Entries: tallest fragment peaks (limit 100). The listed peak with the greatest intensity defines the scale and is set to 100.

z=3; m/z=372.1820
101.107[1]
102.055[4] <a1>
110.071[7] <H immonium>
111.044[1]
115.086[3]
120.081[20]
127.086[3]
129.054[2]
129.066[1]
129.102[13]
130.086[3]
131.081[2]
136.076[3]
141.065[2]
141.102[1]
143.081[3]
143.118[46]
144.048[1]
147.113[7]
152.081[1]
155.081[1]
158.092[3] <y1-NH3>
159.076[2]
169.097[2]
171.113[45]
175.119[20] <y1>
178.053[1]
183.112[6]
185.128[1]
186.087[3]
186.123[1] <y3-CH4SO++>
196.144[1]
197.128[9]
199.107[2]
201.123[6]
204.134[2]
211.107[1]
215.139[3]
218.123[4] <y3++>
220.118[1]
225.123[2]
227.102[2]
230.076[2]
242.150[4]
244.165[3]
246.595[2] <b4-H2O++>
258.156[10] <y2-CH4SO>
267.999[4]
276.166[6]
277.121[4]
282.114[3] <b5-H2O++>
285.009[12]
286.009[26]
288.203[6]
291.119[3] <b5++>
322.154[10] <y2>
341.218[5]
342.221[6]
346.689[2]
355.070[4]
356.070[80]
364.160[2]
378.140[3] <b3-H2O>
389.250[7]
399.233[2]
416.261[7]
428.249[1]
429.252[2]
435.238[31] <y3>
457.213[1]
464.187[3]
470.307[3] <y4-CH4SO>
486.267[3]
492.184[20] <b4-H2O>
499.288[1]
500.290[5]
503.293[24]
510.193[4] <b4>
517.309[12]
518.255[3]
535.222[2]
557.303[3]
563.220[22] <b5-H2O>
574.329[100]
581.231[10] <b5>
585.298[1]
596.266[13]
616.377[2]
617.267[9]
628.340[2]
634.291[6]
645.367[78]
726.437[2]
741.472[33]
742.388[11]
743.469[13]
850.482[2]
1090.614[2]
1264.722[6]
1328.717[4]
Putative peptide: EEHNAVLM(+15.99)R
How sure: 98%
Modified residues: oxidation on M8
Elemental formula: C45H75N15O16S
Bonds covered: 5 of 8
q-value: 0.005

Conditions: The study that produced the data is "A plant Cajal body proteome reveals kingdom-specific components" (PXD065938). Species: Nicotiana benthamiana. Formaldehyde-fixed leaves; FANS then FAPS of CoilinA-GFP particles, ultracentrifugation; or TurboID biotin labelling with streptavidin enrichment. SDS-PAGE in-gel digestion, C18 StageTips; nanoLC-MS/MS on Exploris 480 (top20 HCD) or Q Exactive HF (top7). Proteolysis: trypsin. Charge deconvolution was applied to those fragments whose charge was readable.